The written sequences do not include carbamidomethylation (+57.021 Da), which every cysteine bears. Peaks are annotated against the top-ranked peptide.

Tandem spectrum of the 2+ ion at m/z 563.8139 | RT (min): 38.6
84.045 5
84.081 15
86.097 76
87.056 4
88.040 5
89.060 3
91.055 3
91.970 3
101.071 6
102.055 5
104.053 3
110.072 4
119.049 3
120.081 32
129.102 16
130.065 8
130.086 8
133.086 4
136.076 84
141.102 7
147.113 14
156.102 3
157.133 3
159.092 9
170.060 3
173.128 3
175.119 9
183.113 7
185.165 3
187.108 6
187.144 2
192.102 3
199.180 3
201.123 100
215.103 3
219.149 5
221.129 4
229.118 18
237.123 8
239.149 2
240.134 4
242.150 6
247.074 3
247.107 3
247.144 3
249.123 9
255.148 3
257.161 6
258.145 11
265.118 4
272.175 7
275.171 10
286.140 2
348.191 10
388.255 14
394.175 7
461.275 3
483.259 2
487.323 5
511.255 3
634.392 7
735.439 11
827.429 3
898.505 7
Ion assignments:
147.113  y(1) +K
275.171  y(2) +Q
388.255  y(3) +L
487.323  y(4) +V
634.392  y(5) +F
735.439  y(6) +T
898.505  y(7) +Y
229.118  b(2) +DL
129.102  y(1)-H2O
130.086  y(1)-NH3
257.161  y(2)-H2O
258.145  y(2)-NH3
88.040  a(1)
201.123  a(2)
219.149  internal FV-CO
221.129  internal TF-CO
237.123  internal YT-CO
242.150  internal LQ
247.107  internal YT-H2O
247.144  internal FV
249.123  internal TF
265.118  internal YT
348.191  internal TFV
461.275  internal TFVL
511.255  internal YTFV
84.045  imm Q-NH3
84.081  imm K-NH3
86.097  imm L/I
101.071  imm Q
120.081  imm F
136.076  imm Y
Potential peptides:
* DLYTFVLQK, 0.99
Formula: C54H83N11O15
Neutral mass: 1125.613 Da

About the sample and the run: The peptides come from proteins digested with trypsin. Instrument: Q Exactive, HCD.